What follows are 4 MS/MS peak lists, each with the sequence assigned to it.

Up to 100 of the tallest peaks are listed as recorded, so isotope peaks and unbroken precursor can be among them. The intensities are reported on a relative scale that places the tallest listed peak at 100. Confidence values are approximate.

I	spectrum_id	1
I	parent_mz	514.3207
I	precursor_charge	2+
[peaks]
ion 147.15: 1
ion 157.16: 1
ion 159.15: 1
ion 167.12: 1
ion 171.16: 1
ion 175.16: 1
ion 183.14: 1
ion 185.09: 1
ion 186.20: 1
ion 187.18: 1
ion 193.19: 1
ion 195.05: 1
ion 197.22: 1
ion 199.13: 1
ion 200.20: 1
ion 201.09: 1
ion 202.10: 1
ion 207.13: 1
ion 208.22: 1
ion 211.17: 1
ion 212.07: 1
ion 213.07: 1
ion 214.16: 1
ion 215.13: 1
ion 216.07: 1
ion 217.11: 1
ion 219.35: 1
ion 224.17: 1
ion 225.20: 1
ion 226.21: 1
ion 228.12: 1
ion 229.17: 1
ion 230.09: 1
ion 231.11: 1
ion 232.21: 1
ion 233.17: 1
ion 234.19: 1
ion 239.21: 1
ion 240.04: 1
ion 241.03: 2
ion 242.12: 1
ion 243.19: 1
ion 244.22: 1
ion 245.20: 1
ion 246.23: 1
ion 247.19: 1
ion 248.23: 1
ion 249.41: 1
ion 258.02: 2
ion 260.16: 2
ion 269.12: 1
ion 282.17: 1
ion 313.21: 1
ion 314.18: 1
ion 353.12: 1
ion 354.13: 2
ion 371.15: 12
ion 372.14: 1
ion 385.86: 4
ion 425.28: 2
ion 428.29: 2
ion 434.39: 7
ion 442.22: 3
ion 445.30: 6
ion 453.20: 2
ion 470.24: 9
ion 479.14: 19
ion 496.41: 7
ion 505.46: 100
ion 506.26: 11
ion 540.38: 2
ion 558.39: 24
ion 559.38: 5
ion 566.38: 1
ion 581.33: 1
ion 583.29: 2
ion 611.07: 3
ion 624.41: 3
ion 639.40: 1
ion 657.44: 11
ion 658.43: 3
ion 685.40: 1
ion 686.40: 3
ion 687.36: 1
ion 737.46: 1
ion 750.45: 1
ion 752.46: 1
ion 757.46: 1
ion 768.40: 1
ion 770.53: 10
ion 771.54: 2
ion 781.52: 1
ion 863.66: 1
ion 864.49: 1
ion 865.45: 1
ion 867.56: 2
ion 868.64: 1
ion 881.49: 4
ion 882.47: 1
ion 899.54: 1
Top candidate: C[Carbamidomethyl]PLVLK[Carbamidomethyl]LK
Assignment confidence: 90%
Explained intensity: 72% | Cleavages seen: 6 of 7 | Observed mass: 1026.627 Da | Order not shown by the fragments: K6-L7
Ions assigned:
ion	m/z
b2	258.02
b3-NH3	354.13
b3	371.15
b3 M+1	372.14
y6++	385.86
y3-NH3	428.29
y7++	434.39
a4	442.22
y3	445.30
b4-NH3	453.20
b4	470.24
prec-H2O++	505.46
y4	558.39
y4 M+1	559.38
b5	583.29
y5	657.44
y5 M+1	658.43
y6	770.53
y6 M+1	771.54
b7	881.49
b7 M+1	882.47

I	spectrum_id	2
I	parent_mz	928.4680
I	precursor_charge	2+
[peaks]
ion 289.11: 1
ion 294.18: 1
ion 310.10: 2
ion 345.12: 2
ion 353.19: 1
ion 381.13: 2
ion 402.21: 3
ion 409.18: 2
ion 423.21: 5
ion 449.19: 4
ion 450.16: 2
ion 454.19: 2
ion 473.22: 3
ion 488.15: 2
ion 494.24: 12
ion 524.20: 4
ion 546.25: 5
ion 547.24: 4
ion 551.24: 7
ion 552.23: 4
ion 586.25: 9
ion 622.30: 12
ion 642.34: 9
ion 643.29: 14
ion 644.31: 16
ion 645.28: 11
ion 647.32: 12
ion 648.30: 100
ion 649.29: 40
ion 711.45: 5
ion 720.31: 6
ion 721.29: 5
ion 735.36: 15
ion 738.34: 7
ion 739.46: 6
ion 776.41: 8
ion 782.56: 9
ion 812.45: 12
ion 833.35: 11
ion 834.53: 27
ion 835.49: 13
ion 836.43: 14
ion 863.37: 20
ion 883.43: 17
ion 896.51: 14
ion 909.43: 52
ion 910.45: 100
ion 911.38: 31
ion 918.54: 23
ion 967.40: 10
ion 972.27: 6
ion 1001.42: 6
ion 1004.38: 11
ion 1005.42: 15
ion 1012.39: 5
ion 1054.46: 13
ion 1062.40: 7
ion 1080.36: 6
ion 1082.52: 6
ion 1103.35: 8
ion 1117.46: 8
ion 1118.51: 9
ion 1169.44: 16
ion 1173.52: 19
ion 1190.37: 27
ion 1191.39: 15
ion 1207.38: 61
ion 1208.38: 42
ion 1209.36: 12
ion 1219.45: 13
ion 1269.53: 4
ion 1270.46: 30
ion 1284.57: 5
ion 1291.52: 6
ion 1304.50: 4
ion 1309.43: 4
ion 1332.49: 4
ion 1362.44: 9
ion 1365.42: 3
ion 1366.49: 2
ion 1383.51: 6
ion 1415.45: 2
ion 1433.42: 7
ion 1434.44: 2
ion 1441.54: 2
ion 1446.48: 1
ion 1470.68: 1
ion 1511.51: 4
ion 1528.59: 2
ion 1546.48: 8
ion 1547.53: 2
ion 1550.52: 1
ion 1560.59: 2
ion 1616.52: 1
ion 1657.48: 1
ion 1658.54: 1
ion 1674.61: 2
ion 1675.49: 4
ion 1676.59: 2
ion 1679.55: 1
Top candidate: ALC[Carbamidomethyl]QITDSTMLQAIER[Label:13C(6)]
Assignment confidence: 90%
Explained intensity: 17% | Cleavages seen: 12 of 15 | Observed mass: 1854.921 Da | Order not shown by the fragments: A1-L2, T9-M10, E15-R16
Ions assigned:
ion	m/z
y2	310.10
b3	345.12
y3	423.21
b4	473.22
y4	494.24
b5	586.25
y5	622.30
y6	735.36
y14++	836.43
y8	967.40
b9-H2O	972.27
y9	1054.46
b10-H2O	1103.35
y10	1169.44
y11	1270.46
b12	1362.44
y12	1383.51
b13	1433.42
b13 M+1	1434.44
b14	1546.48
b14 M+1	1547.53

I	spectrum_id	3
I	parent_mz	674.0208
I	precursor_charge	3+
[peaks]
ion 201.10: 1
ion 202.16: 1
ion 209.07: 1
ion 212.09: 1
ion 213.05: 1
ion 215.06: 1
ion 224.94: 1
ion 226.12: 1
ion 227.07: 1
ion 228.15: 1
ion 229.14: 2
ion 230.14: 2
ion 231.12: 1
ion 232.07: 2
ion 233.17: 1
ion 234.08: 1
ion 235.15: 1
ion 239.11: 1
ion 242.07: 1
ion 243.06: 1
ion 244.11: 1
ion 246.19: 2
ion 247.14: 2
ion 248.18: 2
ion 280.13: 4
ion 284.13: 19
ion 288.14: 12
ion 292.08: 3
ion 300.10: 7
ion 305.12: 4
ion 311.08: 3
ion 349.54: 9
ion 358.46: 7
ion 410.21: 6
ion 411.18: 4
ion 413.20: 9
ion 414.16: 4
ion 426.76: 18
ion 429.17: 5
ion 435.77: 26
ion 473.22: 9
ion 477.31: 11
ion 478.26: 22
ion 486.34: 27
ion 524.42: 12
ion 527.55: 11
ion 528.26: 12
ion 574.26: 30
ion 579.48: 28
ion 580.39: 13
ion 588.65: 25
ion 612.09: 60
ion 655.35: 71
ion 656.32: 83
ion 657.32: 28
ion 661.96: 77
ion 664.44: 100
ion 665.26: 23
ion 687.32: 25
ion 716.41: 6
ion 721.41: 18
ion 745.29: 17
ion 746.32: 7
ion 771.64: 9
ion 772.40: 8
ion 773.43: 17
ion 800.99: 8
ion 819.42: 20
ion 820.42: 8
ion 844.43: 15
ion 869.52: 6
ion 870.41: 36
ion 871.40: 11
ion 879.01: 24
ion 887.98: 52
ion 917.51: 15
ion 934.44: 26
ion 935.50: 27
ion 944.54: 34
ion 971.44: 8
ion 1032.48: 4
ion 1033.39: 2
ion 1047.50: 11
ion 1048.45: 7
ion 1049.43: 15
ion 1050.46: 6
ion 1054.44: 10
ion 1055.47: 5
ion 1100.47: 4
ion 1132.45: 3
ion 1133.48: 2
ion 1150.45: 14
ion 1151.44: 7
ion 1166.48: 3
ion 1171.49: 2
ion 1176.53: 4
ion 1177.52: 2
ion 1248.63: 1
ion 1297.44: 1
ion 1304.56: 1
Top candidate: K[Label:2H(4)]LSSWDQAETPGHTPSLR[Label:13C(6)]
Assignment confidence: 99%
Explained intensity: 34% | Cleavages seen: 12 of 17 | Observed mass: 2019.041 Da | Order not shown by the fragments: W5-Q7, P15-R18
Ions assigned:
ion	m/z
b2	246.19
a3	305.12
y8++	435.77
y9-H2O++	477.31
y4	478.26
y9++	486.34
y5	579.48
y5 M+1	580.39
y6	716.41
b6 or b13++	721.41
y7	773.43
y14++	800.99
y15++	844.43
y8	870.41
y8 M+1	871.40
y16-H2O++	879.01
y16++	887.98
y17-H2O++	935.50
y17++	944.54
y9	971.44
b9-NH3	1032.48
b9-NH3 M+1	1033.39
b9	1049.43
b9 M+1	1050.46
y10	1100.47
b10	1150.45
b10 M+1	1151.44
y11	1171.49

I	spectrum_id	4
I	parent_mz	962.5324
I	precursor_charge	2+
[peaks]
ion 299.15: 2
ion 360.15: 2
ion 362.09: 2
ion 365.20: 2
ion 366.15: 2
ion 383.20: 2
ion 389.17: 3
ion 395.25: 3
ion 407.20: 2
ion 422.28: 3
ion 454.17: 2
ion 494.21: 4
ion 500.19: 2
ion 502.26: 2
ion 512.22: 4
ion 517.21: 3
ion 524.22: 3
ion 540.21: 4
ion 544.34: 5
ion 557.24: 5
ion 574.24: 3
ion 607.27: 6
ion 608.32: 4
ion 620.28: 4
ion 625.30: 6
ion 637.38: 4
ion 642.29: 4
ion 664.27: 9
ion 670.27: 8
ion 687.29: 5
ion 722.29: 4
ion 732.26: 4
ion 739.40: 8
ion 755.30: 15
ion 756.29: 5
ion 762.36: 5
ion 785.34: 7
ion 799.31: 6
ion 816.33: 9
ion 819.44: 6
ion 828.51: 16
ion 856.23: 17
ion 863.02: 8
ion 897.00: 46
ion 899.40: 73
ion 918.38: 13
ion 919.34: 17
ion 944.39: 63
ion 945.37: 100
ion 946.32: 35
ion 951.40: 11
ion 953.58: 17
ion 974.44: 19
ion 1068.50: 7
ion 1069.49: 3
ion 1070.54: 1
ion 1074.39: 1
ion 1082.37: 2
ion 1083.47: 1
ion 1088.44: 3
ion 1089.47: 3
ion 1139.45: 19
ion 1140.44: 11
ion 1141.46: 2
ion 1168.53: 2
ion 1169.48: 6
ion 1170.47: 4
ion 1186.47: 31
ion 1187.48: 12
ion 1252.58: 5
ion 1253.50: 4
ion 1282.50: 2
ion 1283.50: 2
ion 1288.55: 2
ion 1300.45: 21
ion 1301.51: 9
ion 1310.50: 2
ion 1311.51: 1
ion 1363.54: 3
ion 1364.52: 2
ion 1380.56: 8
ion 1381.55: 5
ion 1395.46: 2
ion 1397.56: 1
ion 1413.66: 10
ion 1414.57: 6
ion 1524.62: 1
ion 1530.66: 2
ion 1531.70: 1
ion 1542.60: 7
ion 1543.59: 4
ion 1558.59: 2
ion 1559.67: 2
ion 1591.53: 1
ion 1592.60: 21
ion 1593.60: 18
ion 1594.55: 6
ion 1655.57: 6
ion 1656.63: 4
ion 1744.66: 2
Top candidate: AGAK[Label:2H(4)]PDQIGIITPYEGQR[Label:13C(6)]
Assignment confidence: 99%
Explained intensity: 24% | Cleavages seen: 9 of 17 | Observed mass: 1923.050 Da | Order not shown by the fragments: A1-A3, P5-D6, P13-E15, G16-R18
Ions assigned:
ion	m/z
y3	366.15
b6	544.34
y13-H2O++	739.40
y6	755.30
y6 M+1	756.29
b8	785.34
y7	856.23
y15++	863.02
y8-H2O	951.40
prec-H2O++	953.58
b11	1068.50
b11 M+1	1069.49
y9	1082.37
y9 M+1	1083.47
y10	1139.45
y10 M+1	1140.44
b12	1169.48
b12 M+1	1170.47
y11	1252.58
y11 M+1	1253.50
y12-NH3	1363.54
y12-NH3 M+1	1364.52
y12	1380.56
y12 M+1	1381.55
a15	1530.66
y14	1592.60
y14 M+1	1593.60

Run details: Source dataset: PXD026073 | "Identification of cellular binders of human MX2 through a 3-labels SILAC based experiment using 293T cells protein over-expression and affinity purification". The sample was prepared from Homo sapiens. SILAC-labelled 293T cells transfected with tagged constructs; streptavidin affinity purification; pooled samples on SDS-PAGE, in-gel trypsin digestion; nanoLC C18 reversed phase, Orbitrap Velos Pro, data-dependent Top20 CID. The peptides come from proteins digested with trypsin. Instrument: LTQ Orbitrap Velos. Fragment masses are of low resolution, good to about 0.5 m/z.